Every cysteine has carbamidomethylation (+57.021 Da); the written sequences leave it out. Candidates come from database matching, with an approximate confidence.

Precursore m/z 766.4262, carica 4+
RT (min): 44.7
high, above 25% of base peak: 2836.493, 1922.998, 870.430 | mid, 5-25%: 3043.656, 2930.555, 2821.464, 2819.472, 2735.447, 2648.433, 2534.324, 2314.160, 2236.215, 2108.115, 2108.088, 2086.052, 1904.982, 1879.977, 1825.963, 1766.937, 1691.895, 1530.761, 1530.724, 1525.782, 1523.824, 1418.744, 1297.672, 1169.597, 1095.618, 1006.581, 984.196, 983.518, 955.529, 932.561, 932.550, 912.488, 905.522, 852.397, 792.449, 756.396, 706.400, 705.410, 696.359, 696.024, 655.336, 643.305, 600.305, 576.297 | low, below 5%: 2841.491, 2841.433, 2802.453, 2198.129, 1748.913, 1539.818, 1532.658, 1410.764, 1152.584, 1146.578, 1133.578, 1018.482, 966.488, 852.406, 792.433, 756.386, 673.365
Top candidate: ILTSINNAKNINEINISDYPKGNYILK
Assignment confidence: probable, 90%
Monoisotopic mass: 3061.6448 Da
Cleavages seen: 10 of 26
Protein's organism: Chryseobacterium nematophagum
Measured neutral mass: 3061.676 Da
Explained peaks: 2836.493 (y25) | 2735.447 (y24) | 1297.672 (y11) | 912.488 (y24(3+)) | 932.561 (y8) | 1095.618 (y9) | 2648.433 (y23) | 2236.215 (y19) | 2819.472 (y25-NH3) | 1766.937 (y15) | 1418.744 (y25(2+)) | 2108.115 (y18) | 1748.913 (y15-H2O) | 673.365 (internal PKGNYI) | 1410.764 (y12)

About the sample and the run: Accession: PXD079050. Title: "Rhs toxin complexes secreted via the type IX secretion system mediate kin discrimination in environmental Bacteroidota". organism=Chryseobacterium nematophagum. Sample conditions: material: culture supernatant (secreted proteins); genotype: wild type; time: overnight culture; extract: TCA precipitation. Protease: trypsin. Run on timsTOF HT.